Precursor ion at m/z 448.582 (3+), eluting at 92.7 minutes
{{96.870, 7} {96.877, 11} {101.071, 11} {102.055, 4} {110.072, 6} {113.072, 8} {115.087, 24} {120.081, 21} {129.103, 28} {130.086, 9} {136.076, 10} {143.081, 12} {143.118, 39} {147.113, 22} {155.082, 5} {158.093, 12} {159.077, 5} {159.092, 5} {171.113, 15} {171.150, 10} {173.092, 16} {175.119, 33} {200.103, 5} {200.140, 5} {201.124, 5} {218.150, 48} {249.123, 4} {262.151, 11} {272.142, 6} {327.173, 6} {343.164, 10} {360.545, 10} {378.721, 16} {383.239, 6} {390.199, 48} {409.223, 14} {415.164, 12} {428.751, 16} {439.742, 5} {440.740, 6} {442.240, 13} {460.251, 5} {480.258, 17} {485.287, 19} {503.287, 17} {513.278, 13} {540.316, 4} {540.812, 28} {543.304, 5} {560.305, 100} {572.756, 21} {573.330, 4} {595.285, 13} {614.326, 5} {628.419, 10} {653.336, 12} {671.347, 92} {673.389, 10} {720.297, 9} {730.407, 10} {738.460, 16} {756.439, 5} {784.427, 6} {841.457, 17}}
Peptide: AVRN[Deamidated]ATGLGLGDAK
Est. probability: 98%
Could also be: -
Molecular formula: C56H98N18O20
Calculated monoisotopic mass: 1342.7205 Da
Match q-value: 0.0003
Matched peaks: {"129.103": "y1-H2O", "130.086": "y1-NH3", "143.118": "a2", "147.113": "y1", "155.082": "int AT-H2O", "159.077": "int TG", "171.113": "b2", "173.092": "int AT", "200.140": "y2-H2O", "201.124": "y2-NH3", "218.150": "y2", "272.142": "y6-NH3²⁺", "327.173": "b7-H2O²⁺", "343.164": "int GLGD", "390.199": "y4", "442.240": "b4", "485.287": "a5", "503.287": "y5", "513.278": "b5", "560.305": "y6", "614.326": "b6", "653.336": "b7-H2O", "671.347": "b7", "673.389": "y7", "730.407": "y8", "756.439": "a8", "784.427": "b8", "841.457": "b9"}

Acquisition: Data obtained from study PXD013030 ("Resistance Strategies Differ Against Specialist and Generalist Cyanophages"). Sample details: organism: Synechococcus; treatment: cyanophage infection. The peptides come from proteins digested with trypsin. Instrument: Q Exactive; fragmentation: HCD.